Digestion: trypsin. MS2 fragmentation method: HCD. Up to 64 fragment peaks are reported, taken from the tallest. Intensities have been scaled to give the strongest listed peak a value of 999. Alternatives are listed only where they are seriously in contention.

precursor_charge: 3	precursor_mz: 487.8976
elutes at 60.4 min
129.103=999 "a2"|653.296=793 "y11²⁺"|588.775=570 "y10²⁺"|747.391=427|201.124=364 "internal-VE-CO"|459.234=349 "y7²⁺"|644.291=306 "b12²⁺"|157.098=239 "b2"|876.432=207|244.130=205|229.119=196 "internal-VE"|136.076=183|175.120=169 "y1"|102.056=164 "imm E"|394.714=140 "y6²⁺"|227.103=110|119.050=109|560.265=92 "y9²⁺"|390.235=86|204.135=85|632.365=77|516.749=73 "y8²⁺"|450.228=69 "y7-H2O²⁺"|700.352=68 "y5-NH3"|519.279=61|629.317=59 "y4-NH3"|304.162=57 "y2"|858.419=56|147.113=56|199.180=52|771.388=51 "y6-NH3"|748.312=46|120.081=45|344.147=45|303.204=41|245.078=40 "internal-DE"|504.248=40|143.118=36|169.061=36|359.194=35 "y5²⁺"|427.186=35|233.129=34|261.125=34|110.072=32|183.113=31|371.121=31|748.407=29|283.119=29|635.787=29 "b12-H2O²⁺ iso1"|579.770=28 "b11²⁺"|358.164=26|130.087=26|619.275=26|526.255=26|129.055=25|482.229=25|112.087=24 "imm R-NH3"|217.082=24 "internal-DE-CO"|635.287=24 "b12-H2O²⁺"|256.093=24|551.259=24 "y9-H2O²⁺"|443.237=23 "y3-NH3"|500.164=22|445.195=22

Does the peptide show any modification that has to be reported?
No.

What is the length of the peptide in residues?
13 amino acid residues.

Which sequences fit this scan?
GVEGSDEAAWRER - secure